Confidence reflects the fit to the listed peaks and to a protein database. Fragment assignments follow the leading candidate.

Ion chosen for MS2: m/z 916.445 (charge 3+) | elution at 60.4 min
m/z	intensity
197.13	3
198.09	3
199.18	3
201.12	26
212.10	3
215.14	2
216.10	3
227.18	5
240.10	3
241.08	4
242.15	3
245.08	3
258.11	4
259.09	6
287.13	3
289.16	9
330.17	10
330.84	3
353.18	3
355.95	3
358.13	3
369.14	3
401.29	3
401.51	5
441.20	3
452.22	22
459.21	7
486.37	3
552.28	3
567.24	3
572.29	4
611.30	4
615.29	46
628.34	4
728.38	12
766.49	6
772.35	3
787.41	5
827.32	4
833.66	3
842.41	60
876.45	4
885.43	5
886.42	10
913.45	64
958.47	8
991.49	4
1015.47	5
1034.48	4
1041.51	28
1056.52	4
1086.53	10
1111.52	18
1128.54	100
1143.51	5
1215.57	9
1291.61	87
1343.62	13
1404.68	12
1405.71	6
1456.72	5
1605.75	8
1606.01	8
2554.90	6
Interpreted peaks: 289.16 -> y2; 452.22 -> y3; 615.29 -> y4; 728.38 -> y5; 842.41 -> y6; 913.45 -> y7; 1041.51 -> y8; 1128.54 -> y9; 1291.61 -> y10; 1404.68 -> y11; 201.12 -> b2; 330.17 -> b3; 459.21 -> b4; 572.29 -> b5; 958.47 -> b8; 1086.53 -> b9; 1215.57 -> b10; 1343.62 -> b11; 1456.72 -> b12; 1111.52 -> y9-NH3; 886.42 -> y14-H2O++; 1015.47 -> y16-H2O++; 441.20 -> b4-H2O; 198.09 -> internal SQ-H2O; 216.10 -> internal SQ; 240.10 -> internal EQ-H2O; 241.08 -> internal EE-H2O; 242.15 -> internal QL; 258.11 -> internal EQ; 259.09 -> internal EE; 287.13 -> internal SQA
First choice: SIEELKEEQEQLYSQANLYYNR
Match confidence: very high
Close rivals: n/a
Modifications: none
Molecular formula: C120H183N31O43
Explained intensity: 82%
Cleavages seen: 17 of 21
From protein: Transport and Golgi organization protein 1 (A0A3Q0KDP6)
Stretches of unproven order: S1-I2, K6-E8, N21-R22

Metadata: Sample: Schistosoma mansoni. Conditions of this sample: material: esophageal fragment; time: adult, 45 days after mouse infection. Digest: trypsin.